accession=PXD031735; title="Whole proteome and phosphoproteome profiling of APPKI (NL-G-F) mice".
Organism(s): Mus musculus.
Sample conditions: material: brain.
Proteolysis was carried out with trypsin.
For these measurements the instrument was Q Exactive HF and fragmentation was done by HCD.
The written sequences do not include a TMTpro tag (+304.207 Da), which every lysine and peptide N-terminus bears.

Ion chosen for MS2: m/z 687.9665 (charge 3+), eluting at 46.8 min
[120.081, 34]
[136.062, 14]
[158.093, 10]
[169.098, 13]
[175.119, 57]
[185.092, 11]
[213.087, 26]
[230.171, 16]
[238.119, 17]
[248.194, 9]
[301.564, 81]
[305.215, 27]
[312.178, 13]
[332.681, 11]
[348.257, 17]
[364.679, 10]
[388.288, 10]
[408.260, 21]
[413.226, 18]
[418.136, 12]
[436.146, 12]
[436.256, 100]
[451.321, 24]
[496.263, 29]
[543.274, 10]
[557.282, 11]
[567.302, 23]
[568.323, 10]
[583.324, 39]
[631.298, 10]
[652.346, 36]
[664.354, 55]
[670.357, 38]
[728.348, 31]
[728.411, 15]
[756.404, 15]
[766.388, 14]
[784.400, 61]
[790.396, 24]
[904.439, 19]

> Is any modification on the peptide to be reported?
Yes, it bears phosphorylation on S9 and oxidation on M12.

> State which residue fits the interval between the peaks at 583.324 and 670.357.
The match is serine (S): gap 87.033, residue mass 87.032.

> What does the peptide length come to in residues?
Residue count: 15.

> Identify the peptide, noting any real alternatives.
MFSNPDNGS(ph)PAM(ox)THR [0.99]

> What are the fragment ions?
436.256 = b1; 784.400 = b4; 175.119 = y1; 664.354 = y6-CH4SO; 583.324 = b2; 670.357 = b3; 652.346 = b3-H2O; 120.081 = imm. F; 728.348 = y6; 496.263 = y4-CH4SO; 305.215 = tag ion; 213.087 = PD internal; 567.302 = y5-CH4SO; 408.260 = a1; 413.226 = y3; 756.404 = a4; 766.388 = b4-H2O; 169.098 = PA internal; 312.178 = y2; 332.681 = y6-CH4SO++; 185.092 = PD-CO internal; 364.679 = y6++; 631.298 = y5; 158.093 = y1-NH3